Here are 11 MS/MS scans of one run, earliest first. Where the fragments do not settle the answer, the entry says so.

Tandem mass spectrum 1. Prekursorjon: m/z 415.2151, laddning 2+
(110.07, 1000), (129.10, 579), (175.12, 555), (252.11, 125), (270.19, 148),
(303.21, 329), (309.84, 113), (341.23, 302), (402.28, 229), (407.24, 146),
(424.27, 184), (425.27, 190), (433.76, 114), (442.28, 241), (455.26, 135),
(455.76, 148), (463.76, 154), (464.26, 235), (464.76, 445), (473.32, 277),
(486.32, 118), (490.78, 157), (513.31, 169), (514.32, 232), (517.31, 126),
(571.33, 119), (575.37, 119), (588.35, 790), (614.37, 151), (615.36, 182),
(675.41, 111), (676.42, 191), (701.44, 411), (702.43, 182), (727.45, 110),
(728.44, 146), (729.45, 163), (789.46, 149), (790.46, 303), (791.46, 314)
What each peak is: none
Best candidate: unassigned
Precursor neutral mass: 828.416 Da
Some peaks fit a peptide that may have been co-isolated: RLATATIHNTTAVKR (4+, m/z 413.99): y1+ 175.12, b2+ 270.19, y2+ 303.21, b3+ 341.23, y3+ 402.28, b4+ 442.28, y4+ 473.32, b5+ 513.31, b6+ 614.37, y6+ 675.41, b7+ 727.45, y7+ 789.46

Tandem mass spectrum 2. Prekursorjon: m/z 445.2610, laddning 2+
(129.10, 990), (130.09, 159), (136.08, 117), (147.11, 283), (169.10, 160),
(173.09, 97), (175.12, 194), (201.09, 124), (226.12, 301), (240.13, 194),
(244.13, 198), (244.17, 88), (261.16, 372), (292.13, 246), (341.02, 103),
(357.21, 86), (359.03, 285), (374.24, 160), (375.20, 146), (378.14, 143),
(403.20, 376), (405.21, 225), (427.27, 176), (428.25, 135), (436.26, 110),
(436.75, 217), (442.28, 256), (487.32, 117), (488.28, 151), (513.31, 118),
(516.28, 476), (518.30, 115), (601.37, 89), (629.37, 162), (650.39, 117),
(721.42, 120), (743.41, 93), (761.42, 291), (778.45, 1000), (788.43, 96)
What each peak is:
y1-H2O+ 129.10
y1-NH3+ 130.09
y1+ 147.11
b2-NH3+ 169.10
b4+ 428.25
p-H2O++ 436.26
p-NH3++ 436.75
b7+ 743.41
y7+ 761.42
Best candidate: KGLEMLAK - 0.45
Precursor neutral mass: 888.507 Da

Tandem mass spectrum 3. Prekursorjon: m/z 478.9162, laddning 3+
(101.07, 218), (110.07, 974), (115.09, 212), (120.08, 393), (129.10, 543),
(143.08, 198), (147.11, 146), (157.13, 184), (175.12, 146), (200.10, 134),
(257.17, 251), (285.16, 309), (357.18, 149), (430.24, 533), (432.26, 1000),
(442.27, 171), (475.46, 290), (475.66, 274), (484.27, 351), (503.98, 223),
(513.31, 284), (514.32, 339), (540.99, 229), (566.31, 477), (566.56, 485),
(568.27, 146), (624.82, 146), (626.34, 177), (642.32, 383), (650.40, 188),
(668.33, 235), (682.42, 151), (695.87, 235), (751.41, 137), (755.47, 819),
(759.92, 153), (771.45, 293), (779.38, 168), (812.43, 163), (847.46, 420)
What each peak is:
immonium H 110.07
y1+ 175.12
internal NLE 357.18
y4+ 430.24
y10++ 568.27
y11++ 624.82
y6+ 642.32
y12++ 668.33
y7+ 779.38
Best candidate: VSLNLEHPDPASR - 0.50; alternatively VSLNLEHPDPSAR - 0.50
The fragments do not clearly separate these candidates.
Precursor neutral mass: 1433.727 Da

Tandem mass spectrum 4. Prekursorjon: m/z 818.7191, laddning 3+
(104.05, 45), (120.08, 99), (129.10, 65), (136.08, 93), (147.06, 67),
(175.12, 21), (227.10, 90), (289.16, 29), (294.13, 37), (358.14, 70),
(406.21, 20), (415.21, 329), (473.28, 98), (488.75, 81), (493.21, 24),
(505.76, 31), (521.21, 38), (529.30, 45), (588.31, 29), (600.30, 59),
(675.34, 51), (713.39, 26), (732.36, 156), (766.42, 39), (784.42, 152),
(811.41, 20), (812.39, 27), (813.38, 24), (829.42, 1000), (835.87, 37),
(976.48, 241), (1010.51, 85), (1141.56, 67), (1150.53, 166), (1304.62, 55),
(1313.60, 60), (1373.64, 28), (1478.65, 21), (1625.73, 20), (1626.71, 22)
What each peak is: none
Best candidate: no peptide assigned
Precursor neutral mass: 2453.135 Da

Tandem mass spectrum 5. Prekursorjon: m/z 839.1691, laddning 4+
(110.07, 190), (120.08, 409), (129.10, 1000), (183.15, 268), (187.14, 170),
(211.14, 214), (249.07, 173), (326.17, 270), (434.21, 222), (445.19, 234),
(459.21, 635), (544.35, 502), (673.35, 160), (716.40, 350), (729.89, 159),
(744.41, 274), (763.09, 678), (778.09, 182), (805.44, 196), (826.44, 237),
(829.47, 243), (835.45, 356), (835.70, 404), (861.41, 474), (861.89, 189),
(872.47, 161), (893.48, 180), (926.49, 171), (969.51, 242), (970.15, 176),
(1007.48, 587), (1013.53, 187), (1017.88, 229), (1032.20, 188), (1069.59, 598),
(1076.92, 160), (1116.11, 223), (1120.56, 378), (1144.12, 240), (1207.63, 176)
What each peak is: none
Best candidate: not identified
Precursor neutral mass: 3352.647 Da

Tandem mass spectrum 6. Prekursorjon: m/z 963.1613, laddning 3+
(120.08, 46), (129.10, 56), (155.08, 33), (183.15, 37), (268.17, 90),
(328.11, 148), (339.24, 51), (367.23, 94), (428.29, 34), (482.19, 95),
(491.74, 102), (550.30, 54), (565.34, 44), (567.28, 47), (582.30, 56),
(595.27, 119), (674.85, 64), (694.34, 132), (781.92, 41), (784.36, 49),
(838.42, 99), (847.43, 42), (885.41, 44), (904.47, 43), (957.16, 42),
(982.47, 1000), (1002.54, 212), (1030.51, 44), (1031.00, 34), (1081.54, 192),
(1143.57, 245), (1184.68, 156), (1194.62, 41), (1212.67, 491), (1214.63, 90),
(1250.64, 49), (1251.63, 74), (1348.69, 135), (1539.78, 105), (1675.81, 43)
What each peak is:
immonium F 120.08
internal PG 155.08
internal GLP 268.17
internal PDD 328.11
internal PGLV 367.23
internal PDDPG 482.19
y8++ 491.74
b11++ 550.30
y4+ 582.30
internal PDDPGL 595.27
y12++ 674.85
y6+ 784.36
b17++ 847.43
y7+ 885.41
p-H2O+++ 957.16
y8+ 982.47
b10+ 1002.54
y9+ 1081.54
a12+ 1184.68
y10+ 1194.62
b12+ 1212.67
y11+ 1251.63
y12+ 1348.69
b15+ 1539.78
y15+ 1675.81
Best candidate: AFGLGERTGLPIPDDPGLVPTSDYMIR - 0.85
Mods: none
Elemental formula: C129H203N33O40S
Calculated monoisotopic mass: 2886.4586 Da
Explained intensity: 77%
Protein: Peptidoglycan glycosyltransferase (Amuc_0514, B2UNY2)
Precursor neutral mass: 2886.462 Da

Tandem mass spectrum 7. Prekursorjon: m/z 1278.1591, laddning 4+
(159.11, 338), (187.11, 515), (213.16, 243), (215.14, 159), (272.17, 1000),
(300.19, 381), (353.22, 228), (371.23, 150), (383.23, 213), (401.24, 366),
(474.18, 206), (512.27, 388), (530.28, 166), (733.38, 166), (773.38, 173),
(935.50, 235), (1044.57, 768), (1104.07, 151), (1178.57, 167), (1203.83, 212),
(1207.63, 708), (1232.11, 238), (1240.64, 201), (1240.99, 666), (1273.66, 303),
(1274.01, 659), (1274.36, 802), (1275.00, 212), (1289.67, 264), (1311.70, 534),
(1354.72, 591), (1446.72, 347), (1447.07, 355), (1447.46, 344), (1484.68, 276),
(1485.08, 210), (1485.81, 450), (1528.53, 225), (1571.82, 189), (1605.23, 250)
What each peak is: none
Best candidate: no peptide assigned
Precursor neutral mass: 5108.607 Da

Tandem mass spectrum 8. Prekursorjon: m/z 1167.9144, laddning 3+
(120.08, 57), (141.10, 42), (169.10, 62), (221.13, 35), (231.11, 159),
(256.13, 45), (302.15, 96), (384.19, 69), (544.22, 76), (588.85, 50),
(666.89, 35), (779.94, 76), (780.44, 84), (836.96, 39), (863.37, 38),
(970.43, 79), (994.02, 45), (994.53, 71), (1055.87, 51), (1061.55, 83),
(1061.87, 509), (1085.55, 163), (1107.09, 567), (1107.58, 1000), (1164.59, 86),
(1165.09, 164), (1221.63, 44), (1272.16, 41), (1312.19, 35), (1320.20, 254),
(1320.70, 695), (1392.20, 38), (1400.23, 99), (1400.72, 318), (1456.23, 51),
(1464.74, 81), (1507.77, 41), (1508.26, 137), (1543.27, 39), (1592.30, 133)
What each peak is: none
Best candidate: none found
Precursor neutral mass: 3500.721 Da

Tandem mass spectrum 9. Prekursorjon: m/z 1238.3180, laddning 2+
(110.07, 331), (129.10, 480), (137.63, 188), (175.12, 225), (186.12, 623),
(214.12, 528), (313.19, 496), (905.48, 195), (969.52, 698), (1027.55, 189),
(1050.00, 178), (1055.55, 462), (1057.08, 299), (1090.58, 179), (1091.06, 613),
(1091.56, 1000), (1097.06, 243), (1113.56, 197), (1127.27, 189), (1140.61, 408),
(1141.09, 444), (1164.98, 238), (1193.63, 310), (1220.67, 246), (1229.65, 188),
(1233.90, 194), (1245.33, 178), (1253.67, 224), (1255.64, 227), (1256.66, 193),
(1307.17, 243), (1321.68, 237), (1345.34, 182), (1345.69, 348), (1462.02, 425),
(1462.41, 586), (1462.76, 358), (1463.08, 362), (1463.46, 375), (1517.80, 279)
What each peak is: none
Best candidate: unidentified
Precursor neutral mass: 2474.621 Da

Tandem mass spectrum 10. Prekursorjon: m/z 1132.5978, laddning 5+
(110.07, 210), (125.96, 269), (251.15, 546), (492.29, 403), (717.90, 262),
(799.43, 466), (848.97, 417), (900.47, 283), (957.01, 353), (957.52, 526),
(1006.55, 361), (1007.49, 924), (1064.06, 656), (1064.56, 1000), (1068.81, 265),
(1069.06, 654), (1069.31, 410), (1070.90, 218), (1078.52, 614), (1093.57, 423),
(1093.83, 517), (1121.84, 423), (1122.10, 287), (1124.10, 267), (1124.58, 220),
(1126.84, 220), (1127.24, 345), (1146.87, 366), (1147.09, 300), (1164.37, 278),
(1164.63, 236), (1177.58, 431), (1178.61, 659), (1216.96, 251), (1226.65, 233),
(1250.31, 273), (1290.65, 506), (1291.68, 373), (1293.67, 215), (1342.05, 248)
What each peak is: none
Best candidate: unidentified
Precursor neutral mass: 5657.953 Da

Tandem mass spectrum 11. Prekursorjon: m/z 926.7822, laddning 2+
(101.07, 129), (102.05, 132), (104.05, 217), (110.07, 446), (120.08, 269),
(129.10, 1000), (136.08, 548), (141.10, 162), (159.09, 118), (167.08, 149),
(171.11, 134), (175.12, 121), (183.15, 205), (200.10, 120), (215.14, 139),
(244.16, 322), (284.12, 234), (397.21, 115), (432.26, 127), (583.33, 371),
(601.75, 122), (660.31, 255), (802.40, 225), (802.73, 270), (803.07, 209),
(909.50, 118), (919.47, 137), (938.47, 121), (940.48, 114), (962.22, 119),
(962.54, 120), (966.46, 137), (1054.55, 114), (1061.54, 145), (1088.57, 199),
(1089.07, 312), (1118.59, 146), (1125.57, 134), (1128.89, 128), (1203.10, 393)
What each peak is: none
Best candidate: unassigned
Precursor neutral mass: 1851.550 Da

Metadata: Sample species: Akkermansia muciniphila ATCC BAA-835. Enzyme used for proteolysis: trypsin. The spectra come from Orbitrap Exploris 480, and fragmentation was by HCD.